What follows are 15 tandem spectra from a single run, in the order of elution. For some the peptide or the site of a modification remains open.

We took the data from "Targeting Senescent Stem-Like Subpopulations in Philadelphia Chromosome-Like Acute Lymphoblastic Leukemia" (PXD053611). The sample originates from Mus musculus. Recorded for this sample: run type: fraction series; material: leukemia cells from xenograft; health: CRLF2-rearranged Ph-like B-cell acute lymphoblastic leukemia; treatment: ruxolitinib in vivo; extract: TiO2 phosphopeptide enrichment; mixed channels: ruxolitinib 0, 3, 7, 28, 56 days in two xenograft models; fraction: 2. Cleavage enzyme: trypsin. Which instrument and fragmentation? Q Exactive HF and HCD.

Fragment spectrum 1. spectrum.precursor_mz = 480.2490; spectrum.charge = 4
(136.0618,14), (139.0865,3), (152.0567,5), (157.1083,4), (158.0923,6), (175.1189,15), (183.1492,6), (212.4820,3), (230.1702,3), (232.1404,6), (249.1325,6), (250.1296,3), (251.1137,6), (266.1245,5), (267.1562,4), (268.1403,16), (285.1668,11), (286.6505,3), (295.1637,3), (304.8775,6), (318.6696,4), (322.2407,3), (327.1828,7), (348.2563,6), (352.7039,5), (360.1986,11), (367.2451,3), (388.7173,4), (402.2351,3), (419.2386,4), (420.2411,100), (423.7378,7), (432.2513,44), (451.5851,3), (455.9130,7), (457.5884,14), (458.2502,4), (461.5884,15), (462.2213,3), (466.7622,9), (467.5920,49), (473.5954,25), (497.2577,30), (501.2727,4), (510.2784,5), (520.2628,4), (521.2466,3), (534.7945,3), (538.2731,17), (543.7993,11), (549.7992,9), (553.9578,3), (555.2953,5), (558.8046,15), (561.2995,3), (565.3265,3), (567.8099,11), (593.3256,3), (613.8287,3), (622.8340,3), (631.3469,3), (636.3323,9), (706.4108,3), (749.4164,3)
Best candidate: (tmtpro)-DQRPSS(ph)PIRHQGR
Match confidence: fairly confident, 95%
Close rivals: n/a
Assigned peaks: y1 (175.1189), y2 (232.1404), y3 (360.1986), y4 (497.2577), y4++ (249.1325), y5++ (327.1828), y7++ (432.2513), b1 (420.2411), b3++ (352.7039), b10+++ (520.2628), y1-H2O (157.1083), y1-NH3 (158.0923), y5-NH3 (636.3323), y5-NH3++ (318.6696), y6-NH3 (749.4164), y7-NH3++ (423.7378), y8-H3PO4++ (466.7622), y9-H3PO4++ (510.2784), y10-H3PO4++ (558.8046), int. HQ (266.1245), int. QR (285.1668), int. PIR (367.2451)

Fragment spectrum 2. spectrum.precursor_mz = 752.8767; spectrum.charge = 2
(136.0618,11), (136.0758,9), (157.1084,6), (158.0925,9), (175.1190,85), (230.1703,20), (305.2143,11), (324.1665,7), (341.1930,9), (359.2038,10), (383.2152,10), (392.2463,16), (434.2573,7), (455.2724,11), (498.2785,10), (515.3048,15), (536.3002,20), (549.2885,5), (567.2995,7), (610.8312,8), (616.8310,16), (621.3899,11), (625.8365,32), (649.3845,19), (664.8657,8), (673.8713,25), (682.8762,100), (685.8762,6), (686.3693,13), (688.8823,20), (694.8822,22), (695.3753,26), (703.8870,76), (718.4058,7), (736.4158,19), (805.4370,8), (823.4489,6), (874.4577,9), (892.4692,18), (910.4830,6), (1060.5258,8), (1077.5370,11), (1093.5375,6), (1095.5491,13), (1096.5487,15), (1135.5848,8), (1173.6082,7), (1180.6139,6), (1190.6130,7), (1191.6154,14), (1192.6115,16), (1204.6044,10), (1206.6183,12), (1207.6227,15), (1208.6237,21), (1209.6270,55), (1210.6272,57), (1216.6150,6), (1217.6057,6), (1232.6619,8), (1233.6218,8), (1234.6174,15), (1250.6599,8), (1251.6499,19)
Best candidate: (tmtpro)-SGSISSS(ph)PSRR
Match confidence: confident, 98%
Close rivals: n/a
Assigned peaks: y1 (175.1190), y4 (515.3048), b1 (392.2463), b3 (536.3002), b4 (649.3845), b5 (736.4158), b6 (823.4489), y1-H2O (157.1084), y1-NH3 (158.0925), y4-NH3 (498.2785), b5-H2O (718.4058), b6-H2O (805.4370), b7-H3PO4 (892.4692), b10-H3PO4 (1232.6619), b10-H3PO4++ (616.8310), a4 (621.3899), parent-H3PO4++ (703.8870), int. PSR (341.1930), tag ion (305.2143)

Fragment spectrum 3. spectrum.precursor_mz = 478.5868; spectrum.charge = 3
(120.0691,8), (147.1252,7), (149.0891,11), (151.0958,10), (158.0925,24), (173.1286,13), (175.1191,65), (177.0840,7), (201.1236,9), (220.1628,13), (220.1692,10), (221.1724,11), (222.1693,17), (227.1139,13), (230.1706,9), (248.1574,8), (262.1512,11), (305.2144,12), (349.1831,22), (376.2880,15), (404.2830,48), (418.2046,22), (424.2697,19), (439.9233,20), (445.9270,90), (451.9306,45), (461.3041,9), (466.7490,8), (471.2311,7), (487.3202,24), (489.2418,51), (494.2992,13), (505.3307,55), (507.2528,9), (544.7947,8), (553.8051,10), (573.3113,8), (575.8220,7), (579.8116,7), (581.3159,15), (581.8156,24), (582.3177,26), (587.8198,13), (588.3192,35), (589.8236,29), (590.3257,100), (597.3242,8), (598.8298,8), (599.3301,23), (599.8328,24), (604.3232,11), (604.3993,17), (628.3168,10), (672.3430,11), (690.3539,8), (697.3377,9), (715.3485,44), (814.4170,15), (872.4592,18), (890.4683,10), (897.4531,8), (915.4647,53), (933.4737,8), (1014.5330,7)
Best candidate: (tmtpro)-VTVSRAS(ph)SSR
Match confidence: fairly confident, 95%
Close rivals: n/a
Assigned peaks: y1 (175.1191), y2 (262.1512), y3 (349.1831), b1 (404.2830), b2 (505.3307), b3 (604.3993), b5++ (424.2697), y1-NH3 (158.0925), y4-H3PO4 (418.2046), y5-H3PO4 (489.2418), y9-H3PO4++ (466.7490), b2-H2O (487.3202), b7-H3PO4++ (494.2992), a1 (376.2880), parent-H3PO4+++ (445.9270), tag ion (305.2144)

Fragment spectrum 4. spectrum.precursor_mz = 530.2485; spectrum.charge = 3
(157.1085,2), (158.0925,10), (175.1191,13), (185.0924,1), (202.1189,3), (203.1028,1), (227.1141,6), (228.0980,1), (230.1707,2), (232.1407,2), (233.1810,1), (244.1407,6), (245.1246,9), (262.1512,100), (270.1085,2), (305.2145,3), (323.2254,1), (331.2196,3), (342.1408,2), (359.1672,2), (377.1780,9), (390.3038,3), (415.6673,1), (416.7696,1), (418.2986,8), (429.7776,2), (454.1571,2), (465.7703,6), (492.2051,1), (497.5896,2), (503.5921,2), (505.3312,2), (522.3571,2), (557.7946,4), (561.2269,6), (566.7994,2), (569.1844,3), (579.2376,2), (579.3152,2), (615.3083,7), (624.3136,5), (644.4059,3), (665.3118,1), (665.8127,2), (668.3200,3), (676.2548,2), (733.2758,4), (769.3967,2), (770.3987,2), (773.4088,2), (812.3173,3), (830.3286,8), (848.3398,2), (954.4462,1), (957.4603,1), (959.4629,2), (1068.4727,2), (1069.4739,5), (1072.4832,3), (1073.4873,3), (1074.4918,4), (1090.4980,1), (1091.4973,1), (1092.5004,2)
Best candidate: (tmtpro)-ISRPGDS(ph)DDSR
Match confidence: confident, 99%
Close rivals: n/a
Assigned peaks: y1 (175.1191), y2 (262.1512), y3 (377.1780), y4 (492.2051), b1 (418.2986), b2 (505.3312), b3++ (331.2196), b6++ (465.7703), y1-H2O (157.1085), y1-NH3 (158.0925), y2-H2O (244.1407), y2-NH3 (245.1246), y3-H2O (359.1672), y5-H3PO4 (561.2269), y6-H3PO4 (676.2548), y7-H3PO4 (733.2758), y8-H3PO4 (830.3286), y8-H3PO4++ (415.6673), b3-NH3 (644.4059), b8-H3PO4++ (557.7946), b9-H3PO4++ (615.3083), a1 (390.3038), parent-H3PO4+++ (497.5896), int. PGD (270.1085), tag ion (305.2145)

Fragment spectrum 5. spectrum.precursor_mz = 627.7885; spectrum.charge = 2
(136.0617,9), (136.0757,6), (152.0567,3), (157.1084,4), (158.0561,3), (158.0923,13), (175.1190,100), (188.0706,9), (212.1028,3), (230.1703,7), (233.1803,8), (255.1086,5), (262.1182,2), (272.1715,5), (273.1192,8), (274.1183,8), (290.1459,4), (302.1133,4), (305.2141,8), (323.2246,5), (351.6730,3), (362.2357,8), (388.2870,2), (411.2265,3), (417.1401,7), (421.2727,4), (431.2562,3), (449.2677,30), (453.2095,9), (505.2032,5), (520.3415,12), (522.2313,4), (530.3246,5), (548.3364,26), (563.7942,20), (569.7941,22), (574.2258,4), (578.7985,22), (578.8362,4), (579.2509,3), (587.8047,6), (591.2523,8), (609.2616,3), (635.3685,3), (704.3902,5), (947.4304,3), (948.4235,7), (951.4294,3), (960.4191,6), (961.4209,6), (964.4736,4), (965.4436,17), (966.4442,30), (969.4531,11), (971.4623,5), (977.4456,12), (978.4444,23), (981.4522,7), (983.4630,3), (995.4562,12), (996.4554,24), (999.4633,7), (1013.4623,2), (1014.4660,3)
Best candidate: (tmtpro)-GSVSS(ph)YDR
Match confidence: confident, 99%
Close rivals: n/a
Assigned peaks: y1 (175.1190), y2 (290.1459), y3 (453.2095), b1 (362.2357), b2 (449.2677), b3 (548.3364), b4 (635.3685), y1-H2O (157.1084), y1-NH3 (158.0923), y2-NH3 (273.1192), y4-H3PO4 (522.2313), y5-H3PO4 (609.2616), b2-H2O (431.2562), b3-H2O (530.3246), b5-H3PO4 (704.3902), a2 (421.2727), a3 (520.3415), parent-H3PO4++ (578.7985), Y immonium (136.0757), tag ion (305.2141)

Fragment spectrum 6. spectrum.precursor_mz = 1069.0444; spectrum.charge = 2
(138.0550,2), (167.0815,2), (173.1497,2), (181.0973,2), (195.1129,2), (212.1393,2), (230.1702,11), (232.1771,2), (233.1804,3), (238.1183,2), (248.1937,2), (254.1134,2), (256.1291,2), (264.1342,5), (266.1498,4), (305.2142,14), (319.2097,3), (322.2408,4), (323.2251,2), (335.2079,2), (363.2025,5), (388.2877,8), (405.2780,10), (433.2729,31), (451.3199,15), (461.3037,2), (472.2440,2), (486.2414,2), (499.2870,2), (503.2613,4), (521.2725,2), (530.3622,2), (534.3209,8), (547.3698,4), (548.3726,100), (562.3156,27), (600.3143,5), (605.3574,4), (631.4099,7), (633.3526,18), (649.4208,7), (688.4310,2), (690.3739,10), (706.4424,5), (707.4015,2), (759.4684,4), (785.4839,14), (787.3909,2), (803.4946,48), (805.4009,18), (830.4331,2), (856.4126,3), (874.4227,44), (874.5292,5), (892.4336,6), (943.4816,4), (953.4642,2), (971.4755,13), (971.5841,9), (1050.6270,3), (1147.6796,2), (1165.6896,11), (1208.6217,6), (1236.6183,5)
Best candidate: (tmtpro)-QEAGDS(ph)PPPAPGTPK(tmtpro)
Match confidence: confident, 99%
Close rivals: n/a
Assigned peaks: y1 (451.3199), y2 (548.3726), y3 (649.4208), y4 (706.4424), y5 (803.4946), y6 (874.5292), y7 (971.5841), y9 (1165.6896), b1 (433.2729), b2 (562.3156), b3 (633.3526), b4 (690.3739), b5 (805.4009), y2-H2O (530.3622), y3-H2O (631.4099), y4-H2O (688.4310), y5-H2O (785.4839), y8-H2O (1050.6270), y9-H2O (1147.6796), b5-H2O (787.3909), b6-H3PO4 (874.4227), b7-H3PO4 (971.4755), b10-H3PO4 (1236.6183), a1 (405.2780), a2 (534.3209), a3 (605.3574), int. PP (195.1129), int. PGT-H2O (238.1183), int. PGT (256.1291), int. PPA (266.1498), int. PPPA (363.2025), int. PPAPGT (521.2725), tag ion (305.2142)

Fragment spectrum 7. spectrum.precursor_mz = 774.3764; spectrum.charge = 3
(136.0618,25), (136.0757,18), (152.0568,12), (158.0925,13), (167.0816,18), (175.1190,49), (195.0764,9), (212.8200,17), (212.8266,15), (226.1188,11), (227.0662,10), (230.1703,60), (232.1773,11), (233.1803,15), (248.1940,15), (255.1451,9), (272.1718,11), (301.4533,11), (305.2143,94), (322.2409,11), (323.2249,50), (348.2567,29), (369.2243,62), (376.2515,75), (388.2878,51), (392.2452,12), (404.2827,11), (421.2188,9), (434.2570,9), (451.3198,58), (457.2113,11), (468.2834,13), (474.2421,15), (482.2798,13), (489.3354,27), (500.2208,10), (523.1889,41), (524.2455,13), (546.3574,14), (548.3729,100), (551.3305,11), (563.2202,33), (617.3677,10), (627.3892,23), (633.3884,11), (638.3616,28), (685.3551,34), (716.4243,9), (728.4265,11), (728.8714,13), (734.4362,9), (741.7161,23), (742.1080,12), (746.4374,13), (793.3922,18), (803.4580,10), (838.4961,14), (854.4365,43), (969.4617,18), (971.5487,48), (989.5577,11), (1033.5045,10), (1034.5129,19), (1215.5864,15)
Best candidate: (tmtpro)-RLSQSSYQDSESLS(ph)PPR
Match confidence: fairly confident, 95%
Close rivals: n/a
Assigned peaks: y1 (175.1190), y2 (272.1718), y3 (369.2243), b6++ (482.2798), b9++ (685.3551), b10++ (728.8714), b11++ (793.3922), y1-NH3 (158.0925), y2-NH3 (255.1451), y5-H3PO4 (551.3305), y6-H3PO4 (638.3616), y8-H3PO4 (854.4365), y9-H3PO4 (969.4617), parent-H3PO4+++ (741.7161), Y immonium (136.0757), tag ion (305.2143)

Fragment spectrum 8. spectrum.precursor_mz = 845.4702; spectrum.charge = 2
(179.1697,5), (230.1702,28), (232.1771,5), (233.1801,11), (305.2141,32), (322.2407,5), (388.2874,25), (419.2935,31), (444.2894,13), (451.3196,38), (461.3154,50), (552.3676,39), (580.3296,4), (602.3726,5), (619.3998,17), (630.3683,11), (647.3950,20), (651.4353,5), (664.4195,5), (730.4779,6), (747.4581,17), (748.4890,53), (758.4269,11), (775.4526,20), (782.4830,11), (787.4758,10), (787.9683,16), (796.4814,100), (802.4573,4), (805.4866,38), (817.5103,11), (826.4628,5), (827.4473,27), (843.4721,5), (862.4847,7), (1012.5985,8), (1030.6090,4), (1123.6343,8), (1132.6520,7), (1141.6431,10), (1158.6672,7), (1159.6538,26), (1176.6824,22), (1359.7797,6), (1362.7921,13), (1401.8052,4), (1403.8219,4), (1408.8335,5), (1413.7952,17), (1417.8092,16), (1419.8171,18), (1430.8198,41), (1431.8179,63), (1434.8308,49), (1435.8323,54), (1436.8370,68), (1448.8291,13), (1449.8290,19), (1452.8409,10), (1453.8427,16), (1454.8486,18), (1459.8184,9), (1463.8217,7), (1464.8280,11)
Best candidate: (tmtpro)-RWQS(ph)PVTK(tmtpro)
Match confidence: confident, 99%
Close rivals: n/a
Assigned peaks: y1 (451.3196), y2 (552.3676), y3 (651.4353), y4 (748.4890), b1 (461.3154), b2 (647.3950), b3 (775.4526), y4-H2O (730.4779), y5-H3PO4 (817.5103), b2-NH3 (630.3683), b3-NH3 (758.4269), b7-H3PO4 (1141.6431), a2 (619.3998), a3 (747.4581), parent-H3PO4++ (796.4814), tag ion (305.2141)

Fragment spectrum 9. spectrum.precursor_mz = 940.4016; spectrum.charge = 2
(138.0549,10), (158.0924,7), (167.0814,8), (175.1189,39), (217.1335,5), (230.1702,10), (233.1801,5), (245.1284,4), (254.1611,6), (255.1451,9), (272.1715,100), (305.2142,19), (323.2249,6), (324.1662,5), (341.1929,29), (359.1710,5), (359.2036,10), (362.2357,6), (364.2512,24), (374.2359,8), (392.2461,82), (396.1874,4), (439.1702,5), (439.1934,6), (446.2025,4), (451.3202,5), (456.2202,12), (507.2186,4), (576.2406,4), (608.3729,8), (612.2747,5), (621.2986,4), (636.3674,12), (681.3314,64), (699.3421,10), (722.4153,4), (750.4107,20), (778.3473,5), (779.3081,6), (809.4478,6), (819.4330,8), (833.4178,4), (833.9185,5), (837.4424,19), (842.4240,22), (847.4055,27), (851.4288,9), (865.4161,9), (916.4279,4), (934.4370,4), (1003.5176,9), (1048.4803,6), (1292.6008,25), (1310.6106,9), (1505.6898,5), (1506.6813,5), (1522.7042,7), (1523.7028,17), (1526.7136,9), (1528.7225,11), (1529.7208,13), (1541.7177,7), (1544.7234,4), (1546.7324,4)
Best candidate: (tmtpro)-SPFNSPS(ph)PQDS(ph)PR
Match confidence: fairly confident, 85%
Close rivals: (tmtpro)-SPFNS(ph)PSPQDS(ph)PR (doubtful, 10%)
Assigned peaks under the best match: y1 (175.1189), y2 (272.1715), y3 (439.1702), y6 (779.3081), b1 (392.2461), b3 (636.3674), b4 (750.4107), b5 (837.4424), y1-NH3 (158.0924), y2-H2O (254.1611), y2-NH3 (255.1451), y3-H3PO4 (341.1929), y4-H3PO4 (456.2202), y6-H3PO4 (681.3314), b5-H2O (819.4330), b7-H3PO4 (1003.5176), a1 (364.2512), a3 (608.3729), a4 (722.4153), a5 (809.4478), int. PF-CO (217.1335), int. PF (245.1284), int. PFN (359.1710), int. PFNS (446.2025), tag ion (305.2142)

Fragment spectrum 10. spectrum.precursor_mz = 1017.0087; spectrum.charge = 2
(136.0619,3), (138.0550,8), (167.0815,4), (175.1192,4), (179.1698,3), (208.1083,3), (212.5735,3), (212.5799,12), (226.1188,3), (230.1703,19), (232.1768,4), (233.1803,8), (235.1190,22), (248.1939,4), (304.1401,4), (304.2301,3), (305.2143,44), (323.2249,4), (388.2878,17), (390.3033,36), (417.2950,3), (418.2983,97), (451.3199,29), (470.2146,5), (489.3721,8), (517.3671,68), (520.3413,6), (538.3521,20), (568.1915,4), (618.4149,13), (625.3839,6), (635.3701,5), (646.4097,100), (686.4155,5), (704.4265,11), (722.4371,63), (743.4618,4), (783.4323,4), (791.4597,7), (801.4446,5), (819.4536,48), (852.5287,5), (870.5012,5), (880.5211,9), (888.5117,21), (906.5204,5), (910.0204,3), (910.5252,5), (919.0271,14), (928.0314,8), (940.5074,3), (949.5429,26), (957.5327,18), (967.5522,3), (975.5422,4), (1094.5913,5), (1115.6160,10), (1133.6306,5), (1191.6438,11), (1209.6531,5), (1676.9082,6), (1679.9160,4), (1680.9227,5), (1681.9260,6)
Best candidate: (tmtpro)-LVEPHS(ph)PS(ph)PSSK(tmtpro)
Match confidence: confident, 99%
Close rivals: n/a
Assigned peaks: y1 (451.3199), y2 (538.3521), y3 (625.3839), y4 (722.4371), b1 (418.2983), b2 (517.3671), b3 (646.4097), b4 (743.4618), b5 (880.5211), y2-H2O (520.3413), y4-H2O (704.4265), y5-H3PO4 (791.4597), y6-H3PO4 (888.5117), b6-H3PO4 (949.5429), a1 (390.3033), a2 (489.3721), a3 (618.4149), a5 (852.5287), int. PH (235.1190), tag ion (305.2143)

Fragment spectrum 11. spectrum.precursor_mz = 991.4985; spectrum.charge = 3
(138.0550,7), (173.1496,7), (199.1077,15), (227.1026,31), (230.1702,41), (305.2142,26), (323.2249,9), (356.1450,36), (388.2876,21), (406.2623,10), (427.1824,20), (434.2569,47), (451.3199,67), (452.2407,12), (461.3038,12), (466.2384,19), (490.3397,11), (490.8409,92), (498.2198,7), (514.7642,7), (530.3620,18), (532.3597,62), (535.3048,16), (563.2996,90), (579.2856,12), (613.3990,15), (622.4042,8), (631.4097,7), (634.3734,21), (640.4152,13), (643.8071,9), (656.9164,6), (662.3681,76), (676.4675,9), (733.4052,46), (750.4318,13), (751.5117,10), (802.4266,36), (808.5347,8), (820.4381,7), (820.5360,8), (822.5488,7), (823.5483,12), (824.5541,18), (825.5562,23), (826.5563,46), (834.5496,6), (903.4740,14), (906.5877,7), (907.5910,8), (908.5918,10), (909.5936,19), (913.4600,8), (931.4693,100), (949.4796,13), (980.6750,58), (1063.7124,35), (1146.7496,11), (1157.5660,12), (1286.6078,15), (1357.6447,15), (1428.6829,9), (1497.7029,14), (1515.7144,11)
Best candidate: (tmtpro)-EEVASEPEEAAS(ph)PTT(ph)PK(tmtpro)K(tmtpro)
Match confidence: tentative, 50%
Close rivals: (tmtpro)-EEVAS(ph)EPEEAASPTT(ph)PK(tmtpro)K(tmtpro) (tentative, 45%)
Assigned peaks under the best match: y1 (451.3199), y3 (980.6750), y3++ (490.8409), b1 (434.2569), b2 (563.2996), b3 (662.3681), b4 (733.4052), b5 (820.4381), b6 (949.4796), y4-H3PO4 (1063.7124), y4-H3PO4++ (532.3597), y6-H3PO4++ (631.4097), y8-H3PO4++ (750.4318), b5-H2O (802.4266), b6-H2O (931.4693), b8-H2O (1157.5660), b9-H2O (1286.6078), b10-H2O (1357.6447), b11-H2O (1428.6829), b12-H3PO4 (1515.7144), a1 (406.2623), a2 (535.3048), a3 (634.3734), int. PT (199.1077), int. EP (227.1026), int. EPE (356.1450), int. PEEA (427.1824), int. PEEAA (498.2198), int. PK(tmtpro) (530.3620), tag ion (305.2142)

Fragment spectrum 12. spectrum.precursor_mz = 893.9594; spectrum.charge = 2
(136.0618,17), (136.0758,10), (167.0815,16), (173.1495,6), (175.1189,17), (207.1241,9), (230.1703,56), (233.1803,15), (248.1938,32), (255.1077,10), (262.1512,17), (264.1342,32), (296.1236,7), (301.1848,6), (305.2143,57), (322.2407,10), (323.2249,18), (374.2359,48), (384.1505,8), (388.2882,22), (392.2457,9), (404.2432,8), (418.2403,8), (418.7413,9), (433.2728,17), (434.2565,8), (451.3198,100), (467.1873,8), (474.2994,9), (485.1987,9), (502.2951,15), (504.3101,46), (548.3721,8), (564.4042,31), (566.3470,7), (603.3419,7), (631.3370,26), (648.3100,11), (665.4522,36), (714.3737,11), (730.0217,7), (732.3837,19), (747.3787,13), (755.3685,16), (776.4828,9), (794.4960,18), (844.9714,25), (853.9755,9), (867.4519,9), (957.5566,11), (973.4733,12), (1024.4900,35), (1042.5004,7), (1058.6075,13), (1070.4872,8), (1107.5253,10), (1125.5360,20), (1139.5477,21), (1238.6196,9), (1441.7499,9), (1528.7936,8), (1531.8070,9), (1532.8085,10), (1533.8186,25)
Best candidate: (tmtpro)-S(ph)QETYETLK(tmtpro)
Match confidence: confident, 99%
Close rivals: n/a
Assigned peaks: y1 (451.3198), y2 (564.4042), y3 (665.4522), y4 (794.4960), y5 (957.5566), y6 (1058.6075), y4-H2O (776.4828), b2-H3PO4 (502.2951), b3-H3PO4 (631.3370), b4-H3PO4 (732.3837), b6-H3PO4 (1024.4900), b7-H3PO4 (1125.5360), b8-H3PO4 (1238.6196), parent-H3PO4++ (844.9714), Y immonium (136.0758), tag ion (305.2143)

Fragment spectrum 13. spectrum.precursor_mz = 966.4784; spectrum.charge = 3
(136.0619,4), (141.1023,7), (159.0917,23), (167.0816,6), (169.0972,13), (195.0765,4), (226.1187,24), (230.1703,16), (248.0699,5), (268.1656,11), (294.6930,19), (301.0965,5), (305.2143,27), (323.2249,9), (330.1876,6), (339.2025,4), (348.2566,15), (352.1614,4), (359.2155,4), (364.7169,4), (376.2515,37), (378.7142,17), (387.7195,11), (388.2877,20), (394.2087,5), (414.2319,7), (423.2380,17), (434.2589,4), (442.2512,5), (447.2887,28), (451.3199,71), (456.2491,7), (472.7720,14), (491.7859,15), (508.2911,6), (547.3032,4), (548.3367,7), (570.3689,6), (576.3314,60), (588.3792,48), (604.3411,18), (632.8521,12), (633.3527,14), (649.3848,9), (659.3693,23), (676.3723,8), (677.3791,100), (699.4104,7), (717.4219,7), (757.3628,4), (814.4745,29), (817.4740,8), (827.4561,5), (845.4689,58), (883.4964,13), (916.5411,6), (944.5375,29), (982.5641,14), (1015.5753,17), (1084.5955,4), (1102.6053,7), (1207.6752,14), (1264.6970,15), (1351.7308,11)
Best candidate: (tmtpro)-AAETPAVASC(cam)WSGPQVS(ph)PEHK(tmtpro)
Match confidence: confident, 99%
Close rivals: n/a
Assigned peaks: y1 (451.3199), y2 (588.3792), y2++ (294.6930), y3 (717.4219), y3++ (359.2155), y4 (814.4745), b1 (376.2515), b2 (447.2887), b3 (576.3314), b4 (677.3791), b6 (845.4689), b7 (944.5375), b8 (1015.5753), b9 (1102.6053), y2-H2O (570.3689), y3-H2O (699.4104), y5-H3PO4 (883.4964), y5-H3PO4++ (442.2512), y6-H3PO4 (982.5641), y6-H3PO4++ (491.7859), y8-H3PO4 (1207.6752), y8-H3PO4++ (604.3411), y9-H3PO4 (1264.6970), y9-H3PO4++ (632.8521), y10-H3PO4 (1351.7308), y10-H3PO4++ (676.3723), b4-H2O (659.3693), b6-H2O (827.4561), b9-H2O (1084.5955), a1 (348.2566), a3 (548.3367), a4 (649.3848), a6 (817.4740), a7 (916.5411), int. PA-CO (141.1023), int. PA (169.0972), int. PQ (226.1187), int. SC(cam) (248.0699), int. PAV (268.1656), int. PAVA (339.2025), W immonium (159.0917), tag ion (305.2143), y9-H3PO4++ M+1 (633.3527)

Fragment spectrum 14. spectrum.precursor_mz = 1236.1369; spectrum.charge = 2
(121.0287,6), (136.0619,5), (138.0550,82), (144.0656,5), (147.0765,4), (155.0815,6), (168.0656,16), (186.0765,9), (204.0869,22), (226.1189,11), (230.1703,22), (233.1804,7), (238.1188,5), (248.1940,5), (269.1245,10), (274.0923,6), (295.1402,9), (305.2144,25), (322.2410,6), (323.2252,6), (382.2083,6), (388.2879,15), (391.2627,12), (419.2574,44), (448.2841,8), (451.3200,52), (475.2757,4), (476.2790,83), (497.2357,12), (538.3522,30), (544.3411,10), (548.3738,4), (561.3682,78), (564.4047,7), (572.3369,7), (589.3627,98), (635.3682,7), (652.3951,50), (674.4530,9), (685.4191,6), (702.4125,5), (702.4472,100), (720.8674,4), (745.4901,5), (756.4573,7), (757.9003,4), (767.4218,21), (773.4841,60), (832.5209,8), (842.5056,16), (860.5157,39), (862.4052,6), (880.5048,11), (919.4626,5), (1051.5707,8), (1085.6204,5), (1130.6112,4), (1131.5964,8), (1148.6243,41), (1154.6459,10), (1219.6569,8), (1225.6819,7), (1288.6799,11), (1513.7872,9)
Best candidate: (tmtpro)-NGILASPQS(ph)APGNLDNSK(tmtpro)
Match confidence: fairly confident, 90%
Close rivals: n/a
Assigned peaks: y1 (451.3200), y2 (538.3522), y3 (652.3951), y4 (767.4218), y5 (880.5048), y7 (1051.5707), y8 (1148.6243), y9 (1219.6569), b1 (419.2574), b2 (476.2790), b3 (589.3627), b4 (702.4472), b5 (773.4841), b6 (860.5157), b8 (1085.6204), y3-NH3 (635.3682), y8-H2O (1130.6112), y8-NH3 (1131.5964), y10-H3PO4 (1288.6799), y12-H3PO4 (1513.7872), b3-NH3 (572.3369), b4-NH3 (685.4191), b5-NH3 (756.4573), b6-H2O (842.5056), b9-H3PO4 (1154.6459), b10-H3PO4 (1225.6819), a1 (391.2627), a2 (448.2841), a3 (561.3682), a4 (674.4530), a5 (745.4901), a6 (832.5209), int. PG (155.0815), int. PQ (226.1189), int. PGN (269.1245), int. PGNL (382.2083), int. PGNLD (497.2357), tag ion (305.2144)

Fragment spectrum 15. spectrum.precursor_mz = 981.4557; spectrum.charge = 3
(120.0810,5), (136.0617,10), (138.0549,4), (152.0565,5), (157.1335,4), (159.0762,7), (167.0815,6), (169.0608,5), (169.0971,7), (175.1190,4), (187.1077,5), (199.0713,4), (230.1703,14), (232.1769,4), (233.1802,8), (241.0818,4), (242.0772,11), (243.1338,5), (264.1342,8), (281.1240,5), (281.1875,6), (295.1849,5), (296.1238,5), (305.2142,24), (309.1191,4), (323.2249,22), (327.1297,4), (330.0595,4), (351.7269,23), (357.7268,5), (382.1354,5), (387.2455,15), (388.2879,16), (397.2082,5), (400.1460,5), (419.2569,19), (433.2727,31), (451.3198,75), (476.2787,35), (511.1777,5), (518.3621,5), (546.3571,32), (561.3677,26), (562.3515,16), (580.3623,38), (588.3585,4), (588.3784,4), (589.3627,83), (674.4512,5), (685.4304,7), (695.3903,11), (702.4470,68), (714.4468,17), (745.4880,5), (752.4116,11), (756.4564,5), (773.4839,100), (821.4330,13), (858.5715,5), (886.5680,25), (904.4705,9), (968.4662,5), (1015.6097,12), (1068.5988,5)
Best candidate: (tmtpro)-NGILAIEGTGSDVDDDM(ox)S(ph)GDEK(tmtpro)
Match confidence: fairly confident, 95%
Close rivals: n/a
Assigned peaks: y1 (451.3198), y2 (580.3623), y3 (695.3903), y4 (752.4116), b1 (419.2569), b2 (476.2787), b3 (589.3627), b4 (702.4470), b5 (773.4839), b6 (886.5680), b7 (1015.6097), y2-H2O (562.3515), y5-H3PO4 (821.4330), y6-H3PO4 (968.4662), b5-NH3 (756.4564), a3 (561.3677), a4 (674.4512), a5 (745.4880), a6 (858.5715), int. GT (159.0762), int. IE (243.1338), tag ion (305.2142)